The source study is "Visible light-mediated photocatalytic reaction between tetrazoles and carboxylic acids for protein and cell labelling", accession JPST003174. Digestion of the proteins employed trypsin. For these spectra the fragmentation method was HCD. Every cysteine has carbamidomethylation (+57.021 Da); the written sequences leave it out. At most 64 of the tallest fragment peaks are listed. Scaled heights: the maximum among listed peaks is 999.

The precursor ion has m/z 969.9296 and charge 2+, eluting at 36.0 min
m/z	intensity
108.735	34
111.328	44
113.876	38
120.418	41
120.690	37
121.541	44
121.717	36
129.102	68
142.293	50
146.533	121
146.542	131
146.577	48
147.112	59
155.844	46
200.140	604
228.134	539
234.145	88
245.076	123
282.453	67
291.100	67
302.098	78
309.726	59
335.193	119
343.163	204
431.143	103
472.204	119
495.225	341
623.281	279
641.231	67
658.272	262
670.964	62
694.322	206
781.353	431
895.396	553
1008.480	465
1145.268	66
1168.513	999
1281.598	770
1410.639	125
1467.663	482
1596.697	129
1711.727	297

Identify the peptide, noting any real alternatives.
NLDEGELCLNSAQCTSK
Estimated confidence: 0.99

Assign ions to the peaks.
1168.513 y(10)+
1281.598 y(11)+
200.140 a(2)+
895.396 y(8)+
228.134 b(2)+
1467.663 y(13)+
1008.480 y(9)+
781.353 y(7)+
495.225 y(4)+
1711.727 y(15)+
623.281 y(5)+
658.272 b(6)+
694.322 y(6)+
343.163 b(3)+
1596.697 y(14)+
1410.639 y(12)+
245.076 int DE
472.204 b(4)+
335.193 y(3)+
431.143 int DEGE
234.145 y(2)+
302.098 int DEG
129.102 y(1)-H2O+
147.112 y(1)+

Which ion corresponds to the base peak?
For m/z 1168.513, the assignment is y(10)+: the last 10 residues (CLNSAQCTSK), charge 1+.

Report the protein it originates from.
Colipase (CLPS, A0JNQ7, Bos taurus), residues 27 to 43.

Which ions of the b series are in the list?
b2, b3, b4 and b6.

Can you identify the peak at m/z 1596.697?
The identity of the m/z 1596.697 peak is y(14)+: the last 14 residues (EGELCLNSAQCTSK), charge 1+.